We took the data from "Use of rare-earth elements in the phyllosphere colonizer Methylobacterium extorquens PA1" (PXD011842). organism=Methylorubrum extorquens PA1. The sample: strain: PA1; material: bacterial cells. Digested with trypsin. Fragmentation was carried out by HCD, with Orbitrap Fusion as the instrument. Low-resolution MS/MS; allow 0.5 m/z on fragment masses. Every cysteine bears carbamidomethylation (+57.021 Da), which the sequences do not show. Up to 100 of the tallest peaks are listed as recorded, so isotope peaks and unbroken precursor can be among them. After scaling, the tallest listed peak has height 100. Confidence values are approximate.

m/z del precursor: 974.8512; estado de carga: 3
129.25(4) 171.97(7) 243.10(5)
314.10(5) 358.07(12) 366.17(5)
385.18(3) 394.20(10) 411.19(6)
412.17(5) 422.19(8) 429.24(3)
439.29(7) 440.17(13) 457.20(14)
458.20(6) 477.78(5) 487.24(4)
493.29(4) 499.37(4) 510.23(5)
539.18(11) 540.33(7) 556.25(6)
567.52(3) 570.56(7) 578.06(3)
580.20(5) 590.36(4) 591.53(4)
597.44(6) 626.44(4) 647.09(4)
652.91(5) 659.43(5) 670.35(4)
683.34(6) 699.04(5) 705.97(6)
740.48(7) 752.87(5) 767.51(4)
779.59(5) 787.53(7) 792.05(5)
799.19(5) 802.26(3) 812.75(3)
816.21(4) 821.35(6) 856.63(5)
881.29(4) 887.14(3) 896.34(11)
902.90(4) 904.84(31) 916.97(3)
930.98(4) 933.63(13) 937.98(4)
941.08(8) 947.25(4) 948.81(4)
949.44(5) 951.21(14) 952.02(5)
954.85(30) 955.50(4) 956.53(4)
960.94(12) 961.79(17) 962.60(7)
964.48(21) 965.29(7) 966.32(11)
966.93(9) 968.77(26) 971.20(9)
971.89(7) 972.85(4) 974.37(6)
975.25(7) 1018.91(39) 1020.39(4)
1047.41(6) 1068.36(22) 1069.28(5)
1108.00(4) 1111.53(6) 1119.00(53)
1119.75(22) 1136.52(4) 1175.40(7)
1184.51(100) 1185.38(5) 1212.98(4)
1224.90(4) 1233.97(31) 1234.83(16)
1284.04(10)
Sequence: GNADVVMTVDIGNLIELVDRDLAQPVR - near certain, 99%
Formula: C125H212N36O42S; Precursor error: +1.3 ppm; Matched intensity: 46%; Cleavages seen: 13 of 26; Protein's organism: Methylorubrum extorquens
Labelled peaks:
mz,ion
499.37,y4
683.34,y6
954.85,y8
904.84,y16++
960.94,y17++
1018.91,y18++
1068.36,y19++
1119.00,y20++
1184.51,y21++
1233.97,y22++
171.97,b2
243.10,b3
358.07,b4
457.20,b5
556.25,b6
440.17,b5-NH3
539.18,b6-NH3
968.77,parent-H2O+++
458.20,b5 M+1